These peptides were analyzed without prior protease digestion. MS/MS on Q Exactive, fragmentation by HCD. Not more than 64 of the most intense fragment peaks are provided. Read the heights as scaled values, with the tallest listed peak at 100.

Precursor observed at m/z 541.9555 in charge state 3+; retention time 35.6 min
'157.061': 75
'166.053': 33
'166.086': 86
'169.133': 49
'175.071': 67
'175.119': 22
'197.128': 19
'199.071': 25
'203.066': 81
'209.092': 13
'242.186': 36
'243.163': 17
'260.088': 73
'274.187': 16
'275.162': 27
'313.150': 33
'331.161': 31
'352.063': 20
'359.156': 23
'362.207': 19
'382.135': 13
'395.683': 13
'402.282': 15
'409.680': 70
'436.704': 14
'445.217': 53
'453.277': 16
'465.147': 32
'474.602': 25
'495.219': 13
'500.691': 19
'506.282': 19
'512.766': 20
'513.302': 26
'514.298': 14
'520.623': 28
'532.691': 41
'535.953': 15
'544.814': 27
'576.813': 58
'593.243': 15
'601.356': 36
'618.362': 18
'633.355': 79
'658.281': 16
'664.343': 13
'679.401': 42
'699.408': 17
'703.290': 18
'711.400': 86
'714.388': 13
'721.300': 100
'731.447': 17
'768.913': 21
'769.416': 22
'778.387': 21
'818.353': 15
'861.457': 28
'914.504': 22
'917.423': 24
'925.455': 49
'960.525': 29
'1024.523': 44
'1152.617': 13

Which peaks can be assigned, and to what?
{"a2": 175.071, "y1": 175.119, "b2": 203.066, "y4-CH4SO 2+": 243.163, "b3": 260.088, "y2": 274.187, "y4 2+": 275.162, "a4": 331.161, "b4": 359.156, "y3": 402.282, "y12 3+": 474.602, "y8 2+": 512.766, "precursor-CH4SO 3+": 520.623, "precursor-H2O 3+": 535.953, "y9-CH4SO 2+": 544.814, "y9 2+": 576.813, "y10-CH4SO 2+": 601.356, "y10 2+": 633.355, "y5": 664.343, "y12-CH4SO 2+": 679.401, "b7": 699.408, "y12 2+": 711.400, "y6-CH4SO": 714.388, "y13 2+": 768.913, "y13 2+ iso1": 769.416, "y6": 778.387, "y7-CH4SO": 861.457, "y7": 925.455, "y8-CH4SO": 960.525, "y8": 1024.523, "y9": 1152.617}

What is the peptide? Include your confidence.
1. SDGVIKVFNDM(ox)KVR (99%)